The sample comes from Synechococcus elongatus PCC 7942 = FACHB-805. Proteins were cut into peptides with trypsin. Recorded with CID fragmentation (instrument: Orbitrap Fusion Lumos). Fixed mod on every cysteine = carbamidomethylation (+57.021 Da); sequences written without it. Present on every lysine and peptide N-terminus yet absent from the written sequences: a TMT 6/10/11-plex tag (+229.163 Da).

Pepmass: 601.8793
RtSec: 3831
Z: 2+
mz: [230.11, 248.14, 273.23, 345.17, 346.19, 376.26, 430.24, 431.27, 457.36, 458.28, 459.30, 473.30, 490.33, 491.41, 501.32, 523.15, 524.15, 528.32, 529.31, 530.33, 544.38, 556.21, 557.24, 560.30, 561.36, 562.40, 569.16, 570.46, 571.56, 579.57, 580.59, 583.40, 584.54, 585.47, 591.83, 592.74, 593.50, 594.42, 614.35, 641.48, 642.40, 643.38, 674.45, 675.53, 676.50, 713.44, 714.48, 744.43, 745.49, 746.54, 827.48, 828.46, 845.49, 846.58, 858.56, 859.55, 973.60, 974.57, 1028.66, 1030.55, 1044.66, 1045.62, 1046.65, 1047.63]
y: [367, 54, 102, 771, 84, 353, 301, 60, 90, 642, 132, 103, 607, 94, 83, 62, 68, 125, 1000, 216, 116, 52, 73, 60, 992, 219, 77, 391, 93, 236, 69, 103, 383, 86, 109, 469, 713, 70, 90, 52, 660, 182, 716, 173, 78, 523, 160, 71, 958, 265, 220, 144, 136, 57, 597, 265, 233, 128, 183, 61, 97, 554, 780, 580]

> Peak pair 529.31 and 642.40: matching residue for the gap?
Taking the difference yields 113.09, in agreement with leucine or isoleucine (L/I), residue mass 113.08.

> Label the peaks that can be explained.
y1 = 376.26, y2 = 490.33, y3 = 561.36, y4 = 674.45, y5 = 745.49, y6 = 858.56, b2 = 458.28, b3 = 529.31, b4 = 642.40, b5 = 713.44, b6 = 827.48, y2-NH3 = 473.30, a3 = 501.32

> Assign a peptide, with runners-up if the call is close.
DIALANK
Est. probability: 99%

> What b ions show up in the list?
b2, b3, b4, b5 and b6.

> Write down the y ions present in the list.
y1, y2, y3, y4, y5 and y6.

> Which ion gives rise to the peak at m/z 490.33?
For m/z 490.33, the assignment is y2: the last 2 residues (NK), charge 1+.